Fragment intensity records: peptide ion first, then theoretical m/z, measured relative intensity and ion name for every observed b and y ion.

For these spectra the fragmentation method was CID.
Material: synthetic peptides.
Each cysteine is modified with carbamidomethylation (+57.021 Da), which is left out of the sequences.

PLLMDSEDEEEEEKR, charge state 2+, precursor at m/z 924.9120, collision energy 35
<peaks>
(303.214 1400) [y2]
(324.228 2300) [b3]
(432.257 1000) [y3]
(455.269 600) [b4]
(561.299 1600) [y4]
(570.296 3999) [b5]
(596.752 100) [y9++]
(640.268 1200) [y10++]
(657.328 500) [b6]
(690.342 2900) [y5]
(697.781 900) [y11++]
(763.302 2400) [y12++]
(786.370 800) [b7]
(819.384 9101) [y6]
(837.856 300) [b14++]
(876.386 2099) [y14++]
(901.397 4099) [b8]
(948.427 5497) [y7]
(1030.440 800) [b9]
(1063.454 4599) [y8]
(1159.482 1000) [b10]
(1192.496 2700) [y9]
(1279.528 9999) [y10]
(1288.525 700) [b11]
(1394.555 6401) [y11]
(1417.568 800) [b12]
(1525.596 4799) [y12]
(1546.610 1300) [b13]
(1638.680 1300) [y13]
(1674.705 900) [b14]
(1751.764 200) [y14]
</peaks>

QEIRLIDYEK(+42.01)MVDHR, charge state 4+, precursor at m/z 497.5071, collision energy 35
<peaks>
(156.593 300) [y2++]
(175.119 200) [y1]
(214.106 400) [y3++]
(258.108 100) [b2]
(263.640 400) [y4++]
(312.178 2300) [y2]
(329.160 400) [y5++]
(373.847 300) [y8+++]
(377.235 200) [b6++]
(412.189 300) [y9+++]
(414.213 1000) [y6++]
(427.205 2099) [y3]
(434.748 100) [b7++]
(444.238 200) [b10+++]
(449.884 200) [y10+++]
(478.735 1100) [y7++]
(487.578 100) [y11+++]
(526.273 1999) [y4]
(527.294 600) [b4]
(539.612 600) [y12+++]
(560.266 1700) [y8++]
(577.307 2199) [y13+++]
(580.801 2400) [b9++]
(604.970 600) [b14+++]
(617.780 5000) [y9++]
(620.321 500) [y14+++]
(640.378 200) [b5]
(657.314 9999) [y5]
(665.854 200) [b10++]
(674.322 400) [y10++]
(730.864 100) [y11++]
(731.374 200) [b11++]
</peaks>

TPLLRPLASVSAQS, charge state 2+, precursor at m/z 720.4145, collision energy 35
<peaks>
(234.108 400) [y2]
(305.146 200) [y3]
(312.192 200) [b3]
(392.178 500) [y4]
(425.276 300) [b4]
(475.295 100) [b9++]
(491.246 200) [y5]
(524.829 500) [b10++]
(568.345 1400) [b11++]
(578.278 500) [y6]
(581.377 2500) [b5]
(603.864 1100) [b12++]
(621.364 200) [y12++]
(649.315 500) [y7]
(667.893 9999) [b13++]
(669.891 200) [y13++]
(791.514 900) [b7]
(859.452 1700) [y9]
(862.551 2199) [b8]
(949.583 900) [b9]
(1015.553 700) [y10]
(1048.651 4499) [b10]
(1128.637 300) [y11]
(1135.683 1500) [b11]
(1206.720 3200) [b12]
(1241.721 100) [y12]
</peaks>

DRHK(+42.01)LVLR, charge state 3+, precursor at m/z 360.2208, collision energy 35
<peaks>
(144.605 200) [y2++]
(175.119 400) [y1]
(194.139 300) [y3++]
(272.135 600) [b2]
(290.154 2800) [b4++]
(387.271 9999) [y3]
(396.230 1400) [b6++]
(404.264 1700) [y6++]
(409.194 3798) [b3]
(452.772 300) [b7++]
(482.314 1700) [y7++]
(500.355 7299) [y4]
(579.300 2400) [b4]
(670.461 1800) [y5]
(692.384 400) [b5]
</peaks>

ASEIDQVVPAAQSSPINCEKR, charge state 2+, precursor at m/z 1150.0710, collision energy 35
<peaks>
(592.287 100) [y4]
(644.289 100) [b6]
(706.330 300) [y5]
(729.362 600) [y13++]
(743.357 600) [b7]
(778.896 100) [y14++]
(828.430 100) [y15++]
(842.425 700) [b8]
(892.460 1400) [y16++]
(916.467 1300) [y7]
(949.973 200) [y17++]
(1003.499 800) [y8]
(1006.515 300) [y18++]
(1010.515 100) [b10]
(1063.015 100) [b20++]
(1081.552 200) [b11]
(1090.531 800) [y9]
(1114.552 200) [y20++]
(1209.611 100) [b12]
(1218.590 700) [y10]
(1289.627 700) [y11]
(1360.664 200) [y12]
(1383.675 200) [b14]
(1457.717 9999) [y13]
(1556.785 1899) [y14]
(1655.853 300) [y15]
</peaks>

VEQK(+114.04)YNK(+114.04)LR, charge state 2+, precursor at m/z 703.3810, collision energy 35
<peaks>
(229.118 500) [b2]
(288.203 2099) [y2]
(357.177 1000) [b3]
(525.296 1200) [y6++]
(530.341 3200) [y3]
(589.325 5497) [y7++]
(599.315 3000) [b4]
(616.325 200) [b8++]
(644.384 9398) [y4]
(653.847 1300) [y8++]
(762.378 2600) [b5]
(807.447 9999) [y5]
(876.421 1200) [b6]
(1049.585 3798) [y6]
(1118.559 1800) [b7]
(1177.644 1000) [y7]
(1231.643 1899) [b8]
</peaks>

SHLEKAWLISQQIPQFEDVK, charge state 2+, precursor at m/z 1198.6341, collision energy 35
<peaks>
(467.225 500) [b4]
(490.251 200) [y4]
(595.320 400) [b5]
(637.319 600) [y5]
(666.357 400) [b6]
(711.380 300) [b12++]
(716.378 600) [y12++]
(765.378 200) [y6]
(852.436 1200) [b7]
(862.430 9999) [y7]
(865.959 200) [y14++]
(880.478 200) [b15++]
(965.520 1999) [b8]
(975.515 1500) [y8]
(1030.047 100) [y17++]
(1076.047 2300) [b18++]
(1078.604 4199) [b9]
(1086.589 1100) [y18++]
(1103.573 800) [y9]
(1125.581 1100) [b19++]
(1155.118 500) [y19++]
(1165.636 1200) [b10]
(1231.632 300) [y10]
(1293.695 800) [b11]
(1318.664 3899) [y11]
(1421.754 1500) [b12]
(1431.748 1999) [y12]
(1534.838 9398) [b13]
(1544.832 1500) [y13]
(1631.890 100) [b14]
(1730.911 1100) [y14]
(1759.949 300) [b15]
(1801.948 1000) [y15]
(1907.017 400) [b16]
(1930.043 300) [y16]
</peaks>